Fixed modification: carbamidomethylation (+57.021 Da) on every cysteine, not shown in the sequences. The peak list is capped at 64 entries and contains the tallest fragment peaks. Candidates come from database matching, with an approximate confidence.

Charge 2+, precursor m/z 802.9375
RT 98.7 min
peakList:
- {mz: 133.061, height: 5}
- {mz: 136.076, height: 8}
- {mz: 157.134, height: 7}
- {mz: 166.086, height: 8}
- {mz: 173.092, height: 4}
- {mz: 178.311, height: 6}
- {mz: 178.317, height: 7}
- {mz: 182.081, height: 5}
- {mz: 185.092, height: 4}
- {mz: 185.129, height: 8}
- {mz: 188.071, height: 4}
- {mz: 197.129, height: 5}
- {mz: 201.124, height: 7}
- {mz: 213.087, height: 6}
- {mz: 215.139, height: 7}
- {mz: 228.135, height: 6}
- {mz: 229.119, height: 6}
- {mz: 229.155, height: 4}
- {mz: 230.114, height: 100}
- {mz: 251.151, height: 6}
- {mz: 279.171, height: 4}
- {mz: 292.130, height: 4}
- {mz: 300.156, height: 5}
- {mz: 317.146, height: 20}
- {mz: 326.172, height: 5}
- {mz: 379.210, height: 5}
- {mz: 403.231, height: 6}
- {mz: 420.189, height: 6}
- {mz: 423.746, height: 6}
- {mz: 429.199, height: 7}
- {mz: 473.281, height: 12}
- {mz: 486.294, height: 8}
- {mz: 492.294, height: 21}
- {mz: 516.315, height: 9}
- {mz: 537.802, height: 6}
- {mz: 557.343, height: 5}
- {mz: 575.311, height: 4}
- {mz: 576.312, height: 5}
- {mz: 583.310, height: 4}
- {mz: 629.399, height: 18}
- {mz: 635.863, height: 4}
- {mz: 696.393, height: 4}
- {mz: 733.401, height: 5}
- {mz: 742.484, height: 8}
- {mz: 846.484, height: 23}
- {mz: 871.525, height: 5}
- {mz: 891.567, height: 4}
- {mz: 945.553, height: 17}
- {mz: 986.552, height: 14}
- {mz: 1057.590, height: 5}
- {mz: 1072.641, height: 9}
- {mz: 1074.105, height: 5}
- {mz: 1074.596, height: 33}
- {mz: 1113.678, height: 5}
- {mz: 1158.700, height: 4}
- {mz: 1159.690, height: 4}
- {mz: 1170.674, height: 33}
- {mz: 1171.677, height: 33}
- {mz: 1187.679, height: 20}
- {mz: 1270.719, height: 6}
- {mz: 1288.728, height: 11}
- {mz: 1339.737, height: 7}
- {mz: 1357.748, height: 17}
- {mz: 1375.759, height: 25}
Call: HIQIPSGIVEITSPN - 99%
Modifications: none
Formula: C71H117N19O23
Error: +2.2 ppm
Explained intensity: 57%
Bonds covered: 11 of 14
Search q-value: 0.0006
Protein: Immunoglobulin superfamily containing leucine-rich repeat protein (ISLR, O14498)
Protein's organism: Homo sapiens
Cleavage: one end was not made by the enzyme
Order not fixed by the main ion series: H1-I2, P5-G7
Peaks accounted for: 230.11 = y2, 1074.60 = b10, 1375.76 = b13, 846.48 = b8, 492.29 = b4, 317.15 = y3, 1187.68 = b11, 1357.75 = b13-18, 945.55 = b9, 473.28 = b9^2, 1288.73 = b12, 201.12 = int. VE-28, 215.14 = int. IT, 229.12 = int. VE, 537.80 = b10^2, 213.09 = y2-17, 1270.72 = b12-18, 423.75 = b8^2, 251.15 = b2, 133.06 = y1, 197.13 = int. IT-18, 379.21 = b3, 733.40 = b7, 185.09 = int. PS, 583.31 = int. PSGIVE, 635.86 = b12-18^2, 1159.69 = a11

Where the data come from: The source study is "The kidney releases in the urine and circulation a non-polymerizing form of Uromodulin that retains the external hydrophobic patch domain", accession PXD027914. Species sampled: Homo sapiens. The peptides result from digestion with chymotrypsin. MS/MS fragmentation: HCD.